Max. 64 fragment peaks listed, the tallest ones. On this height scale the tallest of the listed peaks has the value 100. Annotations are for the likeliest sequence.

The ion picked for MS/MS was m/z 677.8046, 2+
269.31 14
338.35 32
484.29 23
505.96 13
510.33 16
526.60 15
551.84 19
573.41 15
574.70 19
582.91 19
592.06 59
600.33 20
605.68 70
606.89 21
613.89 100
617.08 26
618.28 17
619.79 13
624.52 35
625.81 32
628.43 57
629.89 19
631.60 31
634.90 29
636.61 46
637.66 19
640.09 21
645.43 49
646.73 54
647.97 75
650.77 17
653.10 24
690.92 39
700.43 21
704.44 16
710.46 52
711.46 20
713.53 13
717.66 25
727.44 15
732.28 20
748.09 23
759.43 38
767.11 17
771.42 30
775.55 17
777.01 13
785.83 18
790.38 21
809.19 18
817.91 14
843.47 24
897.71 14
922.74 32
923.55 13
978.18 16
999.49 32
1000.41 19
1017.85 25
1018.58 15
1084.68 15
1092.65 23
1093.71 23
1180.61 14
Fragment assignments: {"628.43": "b5-NH3", "710.46": "y5", "645.43": "b5", "338.35": "y2", "711.46": "y5 13C", "1180.61": "b9", "269.31": "b2-NH3"}
Assignment: ERFPDENEYR
Estimated confidence: 0.90
Theoretical neutral mass: 1353.5949 Da
Mass error: -0.2 ppm
Explained intensity: 14%
Backbone bonds with an ion: 3 of 9
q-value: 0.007
From protein: Aspartate carbamoyltransferase (pyrB, A0A558G866)
Residues: 228-237
Organism: Haloferax volcanii
Precursor neutral mass: 1353.595 Da
Residues whose order the peaks leave open: E1-D5, E6-E8

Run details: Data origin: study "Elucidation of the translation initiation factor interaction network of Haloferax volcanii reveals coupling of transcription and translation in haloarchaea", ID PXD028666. Material from Haloferax volcanii was analysed. Nickel-chelating Sepharose affinity eluates dialyzed, trypsin digested, C18 desalted; nanoLC on 50 cm C18 column, Orbitrap Velos Pro, data-dependent CID or HCD MS/MS; Proteome Discoverer SEQUEST search. Sample conditions: material: cytoplasmic extract, nickel affinity eluate; extract: His6-tag co-affinity isolation, tryptic digest. The peptides result from digestion with trypsin. Fragment spectra were generated by CID and measured on LTQ Orbitrap Velos. Fragment masses are of low resolution, good to about 0.5 m/z.